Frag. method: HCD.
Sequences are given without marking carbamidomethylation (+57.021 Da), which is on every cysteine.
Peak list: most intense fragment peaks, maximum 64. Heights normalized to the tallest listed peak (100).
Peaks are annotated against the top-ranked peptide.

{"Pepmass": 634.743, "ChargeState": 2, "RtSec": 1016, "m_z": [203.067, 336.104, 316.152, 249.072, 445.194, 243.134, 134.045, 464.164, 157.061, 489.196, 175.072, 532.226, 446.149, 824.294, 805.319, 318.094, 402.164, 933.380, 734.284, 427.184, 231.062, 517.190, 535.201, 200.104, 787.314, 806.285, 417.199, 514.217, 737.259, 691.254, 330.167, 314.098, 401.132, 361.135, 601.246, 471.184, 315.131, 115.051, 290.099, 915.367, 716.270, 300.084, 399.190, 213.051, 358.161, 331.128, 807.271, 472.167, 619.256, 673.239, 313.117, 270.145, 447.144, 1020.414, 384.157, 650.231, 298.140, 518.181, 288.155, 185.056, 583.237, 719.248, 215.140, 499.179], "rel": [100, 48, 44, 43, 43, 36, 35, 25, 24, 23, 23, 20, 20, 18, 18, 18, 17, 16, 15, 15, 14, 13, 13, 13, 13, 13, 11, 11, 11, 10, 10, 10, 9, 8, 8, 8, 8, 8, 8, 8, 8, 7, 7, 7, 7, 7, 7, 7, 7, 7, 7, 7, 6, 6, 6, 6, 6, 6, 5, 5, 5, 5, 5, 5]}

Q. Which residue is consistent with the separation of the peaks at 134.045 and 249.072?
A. gap=115.027; residue=aspartate (D); residue mass=115.027

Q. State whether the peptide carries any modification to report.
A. No modification to report.

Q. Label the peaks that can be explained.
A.
mz,ion
134.05,y(1)
249.07,y(2)
336.10,y(3)
464.16,y(4)
535.20,y(5)
650.23,y(6)
737.26,y(7)
824.29,y(8)
203.07,b(2)
316.15,b(3)
445.19,b(4)
532.23,b(5)
619.26,b(6)
734.28,b(7)
805.32,b(8)
933.38,b(9)
1020.41,b(10)
231.06,y(2)-H2O
318.09,y(3)-H2O
446.15,y(4)-H2O
517.19,y(5)-H2O
719.25,y(7)-H2O
806.29,y(8)-H2O
807.27,y(8)-NH3
185.06,b(2)-H2O
298.14,b(3)-H2O
427.18,b(4)-H2O
514.22,b(5)-H2O
601.25,b(6)-H2O
716.27,b(7)-H2O
787.31,b(8)-H2O
915.37,b(9)-H2O
175.07,a(2)
288.16,a(3)
417.20,a(4)
200.10,internal AQ
215.14,internal LE-CO
243.13,internal LE
290.10,internal SSD
313.12,internal QSD-H2O
315.13,internal DAQ
330.17,internal LES
331.13,internal QSD
358.16,internal DLE
361.14,internal SSDA
402.16,internal SDAQ

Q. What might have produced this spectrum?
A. SDLESSDAQSDD (prob. 0.99)

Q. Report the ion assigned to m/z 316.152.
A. The ion b(3) accounts for m/z 316.152: the first 3 residues (SDL), charge 1+.

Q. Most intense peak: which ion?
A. Ion b(2) is the peak at m/z 203.067: the first 2 residues (SD), charge 1+.

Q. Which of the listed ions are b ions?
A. b2, b3, b4, b5, b6, b7, b8, b9 and b10.

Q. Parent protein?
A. E3 ubiquitin-protein ligase RNF19B (RNF19B, Q6ZMZ0), residues 665 to 676.